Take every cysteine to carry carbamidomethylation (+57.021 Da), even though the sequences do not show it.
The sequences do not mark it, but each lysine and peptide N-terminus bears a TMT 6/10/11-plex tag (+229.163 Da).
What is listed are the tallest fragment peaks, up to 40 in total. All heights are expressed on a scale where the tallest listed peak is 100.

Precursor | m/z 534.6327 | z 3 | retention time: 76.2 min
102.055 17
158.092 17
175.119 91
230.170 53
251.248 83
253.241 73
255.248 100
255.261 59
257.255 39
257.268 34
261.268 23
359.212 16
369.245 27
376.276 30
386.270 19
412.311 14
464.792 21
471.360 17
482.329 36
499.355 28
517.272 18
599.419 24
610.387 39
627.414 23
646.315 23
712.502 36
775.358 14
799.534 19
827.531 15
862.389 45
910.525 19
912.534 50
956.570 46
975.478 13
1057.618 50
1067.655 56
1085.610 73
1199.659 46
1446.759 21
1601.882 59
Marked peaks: {"y1 +R": 175.119, "y4 +NLD": 517.272, "y5 +E": 646.315, "y6 +E": 775.358, "y7 +S": 862.389, "y8 +L": 975.478, "b1 +R": 386.270, "b2 +L": 499.355, "b3 +Q": 627.414, "b5 +LS": 827.531, "b6 +E": 956.570, "b7 +E": 1085.610, "b8 +N": 1199.659, "y1-NH3": 158.092, "b2-NH3": 482.329, "b3-NH3": 610.387, "a2": 471.360, "a3": 599.419, "a5": 799.534, "a7": 1057.618, "prec": 1601.882, "immonium E": 102.055, "cleaved tag": 230.170}
Candidate sequences:
#1 RLQLSEENLDR [0.99]
Chemical formula: C64[13C]4H117N20[15N]O23
Matched intensity: 53%
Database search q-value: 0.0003
From protein: Uncharacterized protein (A0A3Q2CAL8)
Organism: Cyprinodon variegatus
Neutral mass: 1600.876 Da
Residues whose order the peaks leave open: L9-D10

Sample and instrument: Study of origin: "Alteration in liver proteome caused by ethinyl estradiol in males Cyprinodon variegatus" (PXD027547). Taxonomy: Cyprinodon variegatus. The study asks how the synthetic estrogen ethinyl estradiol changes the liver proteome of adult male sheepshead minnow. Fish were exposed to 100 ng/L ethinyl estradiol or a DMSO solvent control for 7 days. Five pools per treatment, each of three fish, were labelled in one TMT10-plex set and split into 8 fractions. Sample details: run type: fraction series; material: liver; sex: male; TMT mix: 5 ethinyl estradiol 100 ng/L pools and 5 solvent control (DMSO) pools; time: 7 days exposure. Peptides were generated by digestion with trypsin. Recorded on LTQ Orbitrap Elite.